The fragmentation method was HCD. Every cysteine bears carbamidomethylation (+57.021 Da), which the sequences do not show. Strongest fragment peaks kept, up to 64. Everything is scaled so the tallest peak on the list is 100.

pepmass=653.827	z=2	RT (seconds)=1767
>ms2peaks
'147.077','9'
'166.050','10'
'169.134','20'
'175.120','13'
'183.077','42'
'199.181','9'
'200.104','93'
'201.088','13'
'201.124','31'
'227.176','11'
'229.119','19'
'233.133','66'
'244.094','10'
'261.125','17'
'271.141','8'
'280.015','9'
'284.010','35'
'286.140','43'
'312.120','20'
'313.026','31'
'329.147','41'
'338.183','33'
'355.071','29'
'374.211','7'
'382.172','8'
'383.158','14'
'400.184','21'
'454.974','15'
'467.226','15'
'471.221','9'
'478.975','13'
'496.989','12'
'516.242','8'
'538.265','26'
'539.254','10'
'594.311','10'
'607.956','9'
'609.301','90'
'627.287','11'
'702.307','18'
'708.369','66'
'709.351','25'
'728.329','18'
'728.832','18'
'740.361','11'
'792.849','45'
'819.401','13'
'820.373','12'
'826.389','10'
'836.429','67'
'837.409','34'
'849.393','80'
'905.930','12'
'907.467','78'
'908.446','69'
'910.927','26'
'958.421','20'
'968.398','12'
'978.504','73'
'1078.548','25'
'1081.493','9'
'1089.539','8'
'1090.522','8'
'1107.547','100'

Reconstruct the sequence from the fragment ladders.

Precursor (2+) at m/z 653.827: neutral mass 1305.639 Da.

y ions read from the C-terminal end; the starting point is water plus a proton (19.018):
y1 175.120: +156.102 = R
y2 338.183: +163.063 = Y
y3 467.226: +129.043 = E
y4 538.265: +71.039 = A
y5 609.301: +71.036 = A
y6 708.369: +99.068 = V
y7 836.429: +128.060 = Q
y8 907.467: +71.038 = A
y9 978.504: +71.037 = A
y10 1107.547: +129.043 = E
Remainder from the last y ion to MH+: 199.10 = possibly A + Q (order not shown)

From the N-terminus, the b series, with one proton (1.007) as its origin:
b2 200.104: +199.097 = possibly A + Q (order not shown)
b3 329.147: +129.043 = E
b4 400.184: +71.037 = A
b5 471.221: +71.037 = A

Result: <199.097>EAAQVAAEYR, incomplete where a mass is shown.

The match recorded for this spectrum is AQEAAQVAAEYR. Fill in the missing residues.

AQ weighs 199.096, for the gap of 199.097.
The peptide's calculated mass is 1305.631 Da.

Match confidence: confident
Identified fragments: y1 at 175.120; b2-NH3 at 183.077; b2 at 200.104; int(EA) at 201.088; int(AAQ) at 271.141; b3-NH3 at 312.120; b3 at 329.147; y2 at 338.183; b4-H2O at 382.172; b4-NH3 at 383.158; b4 at 400.184; y3 at 467.226; b5 at 471.221; y4 at 538.265; y5 at 609.301; y6 at 708.369; y7-NH3 at 819.401; y7 at 836.429; y8 at 907.467; y9 at 978.504; y10-H2O at 1089.539; y10-NH3 at 1090.522; y10 at 1107.547